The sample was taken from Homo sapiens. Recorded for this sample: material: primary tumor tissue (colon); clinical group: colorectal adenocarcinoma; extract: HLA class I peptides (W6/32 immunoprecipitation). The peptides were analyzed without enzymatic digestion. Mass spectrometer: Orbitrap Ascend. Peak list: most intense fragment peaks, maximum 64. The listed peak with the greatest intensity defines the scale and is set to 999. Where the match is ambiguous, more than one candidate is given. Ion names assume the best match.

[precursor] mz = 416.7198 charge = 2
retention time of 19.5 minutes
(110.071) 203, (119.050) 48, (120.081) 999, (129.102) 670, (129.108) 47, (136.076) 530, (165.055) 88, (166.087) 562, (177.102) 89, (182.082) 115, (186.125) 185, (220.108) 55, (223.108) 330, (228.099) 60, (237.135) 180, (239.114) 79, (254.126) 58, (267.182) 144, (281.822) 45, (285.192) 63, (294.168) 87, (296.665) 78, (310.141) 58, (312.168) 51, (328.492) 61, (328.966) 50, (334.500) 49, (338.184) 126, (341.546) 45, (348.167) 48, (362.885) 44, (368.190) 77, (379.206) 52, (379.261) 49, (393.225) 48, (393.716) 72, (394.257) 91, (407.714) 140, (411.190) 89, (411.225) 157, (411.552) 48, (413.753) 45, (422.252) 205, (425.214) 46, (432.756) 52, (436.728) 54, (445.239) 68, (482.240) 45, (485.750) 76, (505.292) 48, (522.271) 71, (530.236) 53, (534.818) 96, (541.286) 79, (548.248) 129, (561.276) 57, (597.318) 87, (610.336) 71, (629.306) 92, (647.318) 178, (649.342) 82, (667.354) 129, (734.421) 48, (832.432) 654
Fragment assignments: immonium H at 110.071, immonium F at 120.081, y(1) at 166.087, b(2) at 186.125, y(2) at 223.108, internal VH at 237.135, internal HT at 239.114, b(3)-H2O at 267.182, b(3) at 285.192, b(6)-H2O 2+ at 296.665, y(3) at 310.141, internal VHT at 338.184, y(7)-H2O 2+ at 379.206, a(4) at 394.257, parent-H2O 2+ at 407.714, y(4) at 411.190, b(4) at 422.252, internal VHTS at 425.214, b(5)-H2O at 505.292, y(5)-H2O at 530.236, y(5) at 548.248, b(6) at 610.336, y(6)-H2O at 629.306, y(6) at 647.318, b(7)-H2O at 649.342, b(7) at 667.354, parent at 832.432
Assignment: GKVHTSGF, probability 0.99
Mods: none; Mass error: +1.4 ppm